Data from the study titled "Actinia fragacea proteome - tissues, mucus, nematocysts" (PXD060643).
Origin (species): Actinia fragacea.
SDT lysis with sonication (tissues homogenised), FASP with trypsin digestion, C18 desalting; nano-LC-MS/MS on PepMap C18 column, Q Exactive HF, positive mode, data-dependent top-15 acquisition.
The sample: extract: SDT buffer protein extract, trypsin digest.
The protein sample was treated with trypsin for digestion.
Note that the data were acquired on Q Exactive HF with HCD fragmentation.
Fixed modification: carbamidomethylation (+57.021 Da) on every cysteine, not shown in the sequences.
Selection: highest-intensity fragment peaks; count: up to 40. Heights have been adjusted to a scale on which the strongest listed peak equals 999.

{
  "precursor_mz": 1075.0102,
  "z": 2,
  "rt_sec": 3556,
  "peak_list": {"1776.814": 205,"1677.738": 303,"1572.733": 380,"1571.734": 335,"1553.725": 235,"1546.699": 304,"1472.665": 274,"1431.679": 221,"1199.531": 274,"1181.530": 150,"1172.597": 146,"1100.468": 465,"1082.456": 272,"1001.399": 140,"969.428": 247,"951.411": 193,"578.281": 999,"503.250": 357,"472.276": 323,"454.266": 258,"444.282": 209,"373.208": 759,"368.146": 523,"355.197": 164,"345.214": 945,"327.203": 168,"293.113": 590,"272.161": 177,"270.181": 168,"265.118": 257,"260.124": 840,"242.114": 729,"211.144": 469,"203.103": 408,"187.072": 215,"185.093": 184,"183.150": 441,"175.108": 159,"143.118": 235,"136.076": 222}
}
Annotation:
368.146: y3 +YEG
578.281: y5 +PI
1172.597: y11
1431.679: y14 +SGD
1546.699: y15 +D
1677.738: y16 +M
1776.814: y17 +V
203.103: b2 +TT
260.124: b3 +G
373.208: b4 +I
472.276: b5 +V
1472.665: b15
1571.734: b16 +V
187.072: y2-H2O
185.093: b2-H2O
242.114: b3-H2O
355.197: b4-H2O
454.266: b5-H2O
1553.725: b16-H2O
175.108: a2
345.214: a4
444.282: a5
183.150: internal PI-CO
211.144: internal PI
265.118: internal YE-CO
270.181: internal GIV
272.161: internal TGI
293.113: internal YE
503.250: internal PIYE
136.076: imm(Y)
1572.733: b16 isotope
Peptide call: TTGIVMDSGDGVTHTVPIYEG (prob. 99%)
Molecular formula: C92H145N23O34S | Intensity explained: 85% | Bond coverage: 10 of 20 | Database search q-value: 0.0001 | Precursor neutral mass: 2148.006 Da | Order not shown by the fragments: S8-D10, G11-T15, P17-I18, Y19-G21